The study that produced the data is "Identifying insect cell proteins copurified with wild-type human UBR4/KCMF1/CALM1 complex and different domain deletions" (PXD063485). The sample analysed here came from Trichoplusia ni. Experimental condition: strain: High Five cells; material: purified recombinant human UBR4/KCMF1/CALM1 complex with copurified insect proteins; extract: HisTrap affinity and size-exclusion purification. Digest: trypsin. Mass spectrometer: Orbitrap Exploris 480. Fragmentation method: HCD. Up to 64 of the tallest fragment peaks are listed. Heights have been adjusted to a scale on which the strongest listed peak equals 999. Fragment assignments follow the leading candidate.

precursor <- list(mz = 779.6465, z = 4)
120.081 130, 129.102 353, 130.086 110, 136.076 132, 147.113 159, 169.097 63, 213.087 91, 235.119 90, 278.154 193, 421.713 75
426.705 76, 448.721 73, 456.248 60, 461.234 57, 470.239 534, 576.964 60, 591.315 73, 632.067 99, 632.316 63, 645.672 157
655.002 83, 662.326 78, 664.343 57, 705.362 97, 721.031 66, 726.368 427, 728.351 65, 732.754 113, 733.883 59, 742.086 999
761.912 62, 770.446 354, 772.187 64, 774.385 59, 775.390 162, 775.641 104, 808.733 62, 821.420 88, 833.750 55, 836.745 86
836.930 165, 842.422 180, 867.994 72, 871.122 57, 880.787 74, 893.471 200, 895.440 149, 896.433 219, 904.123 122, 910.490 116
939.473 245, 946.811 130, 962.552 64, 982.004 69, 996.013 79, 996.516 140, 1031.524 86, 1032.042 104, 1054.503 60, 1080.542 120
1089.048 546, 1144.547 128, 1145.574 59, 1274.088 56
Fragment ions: y(1)-H2O = 129.102 | y(1)-NH3 = 130.086 | y(1) = 147.113 | int. DP = 213.087 | int. PH = 235.119 | y(2) = 278.154 | y(7)++ = 421.713 | y(8)-H2O++ = 461.234 | y(8)++ = 470.239 | b(15)+++ = 576.964 | y(5) = 591.315 | b(17)+++ = 655.002 | int. PHNLAE = 662.326 | y(6) = 705.362 | b(19)+++ = 726.368 | p-NH3++++ = 775.390 | p-NH3++++ M+1 = 775.641 | b(14)++ = 821.420 | y(7) = 842.422 | y(8) = 939.473 | b(25)+++ = 946.811 | b(17)++ = 982.004 | b(18)++ = 1031.524 | y(9) = 1054.503 | b(19)-NH3++ = 1080.542 | b(19)++ = 1089.048 | b(10) = 1144.547
Assignment: ADHDLRALHDLLRDSPHVDPHNLAEMK, fairly confident
Molecular formula: C133H211N43O42S
Calculated monoisotopic mass: 3114.5417 Da
Matched intensity: 49%
Bond coverage: 11 of 26
Organism: Trichoplusia ni
Order not shown by the fragments: A1-D10, L11-D14, P16-H17, L23-E25